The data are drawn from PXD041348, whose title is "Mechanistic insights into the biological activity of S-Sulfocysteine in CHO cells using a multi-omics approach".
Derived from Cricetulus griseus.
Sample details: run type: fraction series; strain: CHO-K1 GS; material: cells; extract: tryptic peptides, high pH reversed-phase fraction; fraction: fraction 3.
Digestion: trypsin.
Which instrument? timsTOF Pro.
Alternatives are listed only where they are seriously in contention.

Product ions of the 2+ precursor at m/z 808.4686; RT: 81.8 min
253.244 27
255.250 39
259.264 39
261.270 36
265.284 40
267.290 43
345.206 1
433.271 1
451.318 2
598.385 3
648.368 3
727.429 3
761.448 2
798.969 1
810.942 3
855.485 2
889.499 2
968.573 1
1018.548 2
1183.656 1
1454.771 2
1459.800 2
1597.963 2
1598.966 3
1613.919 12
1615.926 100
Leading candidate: [TMTpro]-QSQIQEFK[TMTpro]
Conf.: probable
Modifications: a TMTpro tag on the N-terminus and a TMTpro tag on K8
Chemical formula: C60[13C]14H120N14[15N]4O21
Theoretical neutral mass: 1614.9227 Da
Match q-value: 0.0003
Measured neutral mass: 1614.923 Da
Order not fixed by the main ion series: S2-Q3
Fragment assignments:
253.244 27 unassigned
255.250 39 unassigned
259.264 39 unassigned
261.270 36 unassigned
265.284 40 unassigned
267.290 43 unassigned
345.206 1 unassigned
433.271 1 b1
451.318 2 y1
598.385 3 y2
648.368 3 b3
727.429 3 y3
761.448 2 b4
798.969 1 unassigned
810.942 3 unassigned
855.485 2 y4
889.499 2 b5
968.573 1 y5
1018.548 2 b6
1183.656 1 y7
1454.771 2 unassigned
1459.800 2 unassigned
1597.963 2 unassigned
1598.966 3 unassigned
1613.919 12 unassigned
1615.926 100 precursor